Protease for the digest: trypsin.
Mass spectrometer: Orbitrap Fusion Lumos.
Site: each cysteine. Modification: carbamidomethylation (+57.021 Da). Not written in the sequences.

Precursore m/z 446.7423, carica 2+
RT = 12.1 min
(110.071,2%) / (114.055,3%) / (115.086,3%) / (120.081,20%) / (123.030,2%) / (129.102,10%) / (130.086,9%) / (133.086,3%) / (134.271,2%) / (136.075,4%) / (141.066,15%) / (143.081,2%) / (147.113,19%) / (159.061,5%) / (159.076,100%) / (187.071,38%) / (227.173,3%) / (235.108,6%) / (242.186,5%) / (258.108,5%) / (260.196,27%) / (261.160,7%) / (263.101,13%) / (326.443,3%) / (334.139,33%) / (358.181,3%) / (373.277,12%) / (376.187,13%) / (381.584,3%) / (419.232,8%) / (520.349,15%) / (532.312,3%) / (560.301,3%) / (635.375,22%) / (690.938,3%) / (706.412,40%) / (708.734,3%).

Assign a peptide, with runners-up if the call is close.
DAADFLLK
Confidence: near certain

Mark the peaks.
{"y1": 147.113, "y2": 260.196, "y3": 373.277, "y4": 520.349, "y5": 635.375, "y6": 706.412, "b2": 187.071, "b3": 258.108, "y1-H2O": 129.102, "y1-NH3": 130.086, "y2-H2O": 242.186, "a2": 159.076, "int. AA-CO": 115.086, "int. AA": 143.081, "int. LL": 227.173, "int. DF-CO": 235.108, "int. FL": 261.160, "int. DF": 263.101, "int. ADF": 334.139, "int. DFL": 376.187, "F immonium": 120.081}

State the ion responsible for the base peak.
The annotation at m/z 159.076 is a2, which stands for the first 2 residues (DA), charge 1+, minus CO.

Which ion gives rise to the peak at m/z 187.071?
It is b2 at m/z 187.071: the first 2 residues (DA), charge 1+.